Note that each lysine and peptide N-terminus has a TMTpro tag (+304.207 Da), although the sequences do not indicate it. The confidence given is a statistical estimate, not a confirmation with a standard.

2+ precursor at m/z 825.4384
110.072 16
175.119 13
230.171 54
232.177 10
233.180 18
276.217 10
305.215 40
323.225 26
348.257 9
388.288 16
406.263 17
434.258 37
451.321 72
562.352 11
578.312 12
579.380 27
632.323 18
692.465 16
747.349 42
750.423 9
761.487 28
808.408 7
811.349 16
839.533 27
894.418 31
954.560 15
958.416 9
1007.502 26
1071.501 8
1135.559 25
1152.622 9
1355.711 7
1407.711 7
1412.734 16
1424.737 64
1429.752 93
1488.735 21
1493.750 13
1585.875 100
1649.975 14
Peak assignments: 305.215 intact tag, 406.263 a1, 434.258 b1, 451.321 y1, 562.352 y2-NH3, 579.380 y2, 632.323 b3-CH4SO, 692.465 y3, 747.349 b4-CH4SO, 811.349 b4, 839.533 y4, 894.418 b5-CH4SO, 954.560 y5, 958.416 b5, 1007.502 b6-CH4SO, 1071.501 b6, 1135.559 b7-CH4SO, 1152.622 y7-CH4SO
Candidate sequences:
  EM[Oxidation]DDFLQK	confident
Calculated mass: 1648.8628 Da | Precursor mass error: -0.3 ppm | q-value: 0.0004 | Source protein: Phosphomannomutase 2 (PMM2, O15305) | Protein's organism: Homo sapiens | Measured neutral mass: 1648.862 Da | Stretches of unproven order: M2-D3

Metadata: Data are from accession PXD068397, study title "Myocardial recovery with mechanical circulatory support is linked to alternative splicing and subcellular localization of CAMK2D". Sample species: Homo sapiens. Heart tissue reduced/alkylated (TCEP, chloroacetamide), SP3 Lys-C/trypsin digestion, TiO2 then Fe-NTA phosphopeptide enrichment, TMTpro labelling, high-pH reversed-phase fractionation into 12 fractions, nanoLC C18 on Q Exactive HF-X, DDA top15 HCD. Enzyme: trypsin. MS instrument: Q Exactive HF-X. Where isotope peaks gave a fragment's charge, it was converted to its singly charged m/z.